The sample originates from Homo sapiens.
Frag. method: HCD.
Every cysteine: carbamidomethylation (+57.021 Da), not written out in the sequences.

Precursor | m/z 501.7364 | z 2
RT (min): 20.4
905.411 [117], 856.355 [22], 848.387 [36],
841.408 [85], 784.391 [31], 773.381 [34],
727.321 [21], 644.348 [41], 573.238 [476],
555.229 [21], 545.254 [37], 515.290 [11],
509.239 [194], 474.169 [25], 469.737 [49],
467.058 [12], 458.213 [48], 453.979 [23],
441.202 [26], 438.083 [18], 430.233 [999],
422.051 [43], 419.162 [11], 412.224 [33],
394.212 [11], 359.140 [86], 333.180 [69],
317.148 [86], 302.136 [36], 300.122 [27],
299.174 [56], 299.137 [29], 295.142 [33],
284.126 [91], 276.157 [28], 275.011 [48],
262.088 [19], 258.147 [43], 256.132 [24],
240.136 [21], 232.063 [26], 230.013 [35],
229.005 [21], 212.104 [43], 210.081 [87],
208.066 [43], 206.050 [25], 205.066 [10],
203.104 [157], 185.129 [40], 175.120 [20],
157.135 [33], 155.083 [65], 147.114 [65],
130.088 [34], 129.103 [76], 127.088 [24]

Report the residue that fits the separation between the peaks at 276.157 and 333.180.
The distance between the peaks is 57.023, which fits the residue mass of glycine (G), 57.021.

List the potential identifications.
PGGM[Oxidation]VDPGEK - very high

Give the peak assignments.
a2 = 127.088; y1-H2O = 129.103; y1-NH3 = 130.088; y1 = 147.114; b2 = 155.083; int. GM[Oxidation] = 205.066; b3 = 212.104; y2-H2O = 258.147; int. GGM[Oxidation] = 262.088; y2 = 276.157; int. PGE = 284.126; b4-CH4SO = 295.142; y3 = 333.180; b4 = 359.140; b5-CH4SO = 394.212; y4-H2O = 412.224; int. GM[Oxidation]VD = 419.162; y4 = 430.233; b5 = 458.213; p-CH4SO++ = 469.737; b6-CH4SO = 509.239; b6-H2O = 555.229; b6 = 573.238; y8-CH4SO = 784.391; y9-CH4SO = 841.408; y8 = 848.387; b9 = 856.355; y9 = 905.411

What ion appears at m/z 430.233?
The signal at m/z 430.233 corresponds to y4, namely the last 4 residues (PGEK), charge 1+.

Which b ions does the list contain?
b2, b3, b4, b5, b6 and b9.

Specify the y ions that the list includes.
y1, y2, y3, y4, y8 and y9.